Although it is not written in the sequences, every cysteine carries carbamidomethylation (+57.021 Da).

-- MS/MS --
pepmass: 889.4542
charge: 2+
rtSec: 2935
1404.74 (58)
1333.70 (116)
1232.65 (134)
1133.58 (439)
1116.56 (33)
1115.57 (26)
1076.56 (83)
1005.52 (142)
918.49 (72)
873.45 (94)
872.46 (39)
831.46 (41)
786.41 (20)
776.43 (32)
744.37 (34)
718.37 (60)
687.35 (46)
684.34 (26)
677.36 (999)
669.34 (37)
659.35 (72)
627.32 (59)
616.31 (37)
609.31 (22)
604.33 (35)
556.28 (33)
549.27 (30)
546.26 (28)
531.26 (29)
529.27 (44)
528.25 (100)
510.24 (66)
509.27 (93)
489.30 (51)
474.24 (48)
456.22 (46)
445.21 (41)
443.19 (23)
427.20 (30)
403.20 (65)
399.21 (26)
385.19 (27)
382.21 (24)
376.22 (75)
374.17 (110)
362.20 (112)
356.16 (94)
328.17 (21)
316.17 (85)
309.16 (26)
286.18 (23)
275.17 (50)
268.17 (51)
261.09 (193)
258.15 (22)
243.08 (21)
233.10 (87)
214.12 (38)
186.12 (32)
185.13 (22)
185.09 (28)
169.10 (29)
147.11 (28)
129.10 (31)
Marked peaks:
  147.11 y1 +K
  275.17 y2 +Q
  376.22 y3 +T
  489.30 y4 +L
  604.33 y5 +D
  718.37 y6 +N
  831.46 y7 +L
  918.49 y8 +S
  1005.52 y9 +S
  1076.56 y10 +A
  1133.58 y11 +G
  1232.65 y12 +V
  1333.70 y13 +T
  1404.74 y14 +A
  261.09 b2 +EM
  374.17 b3 +L
  445.21 b4 +A
  546.26 b5 +T
  129.10 y1-H2O
  258.15 y2-NH3
  1115.57 y11-H2O
  1116.56 y11-NH3
  243.08 b2-H2O
  356.16 b3-H2O
  427.20 b4-H2O
  528.25 b5-H2O
  627.32 b6-H2O
  684.34 b7-H2O
  233.10 a2
  185.13 LA internal
  268.17 LAT-H2O internal
  286.18 LAT internal
  316.17 MLA internal
Candidates:
1. EMLATVGASSLNDLTQK, 99%
Modified residues: none; Molecular formula: C74H128N20O28S; Calculated mass: 1776.8928 Da; Precursor error: +0.6 ppm; Cleavages seen: 15 of 16; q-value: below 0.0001; Protein: Glycine dehydrogenase (decarboxylating) (gcvP, Q7N199); Location: 28-44; Precursor neutral mass: 1776.894 Da; Order not fixed by the main ion series: E1-M2

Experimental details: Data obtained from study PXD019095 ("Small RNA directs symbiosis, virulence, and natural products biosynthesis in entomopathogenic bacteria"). Sample species: Photorhabdus laumondii. The study examines how the Hfq-dependent small RNA ArcZ controls specialized metabolite production in entomopathogenic bacteria by base-pairing with the mRNA of the repressor HexA. Label-free proteomics of bacterial cell pellets was used alongside transcriptomics to describe the regulon. Proteolysis: trypsin. MS/MS acquired on Q Exactive.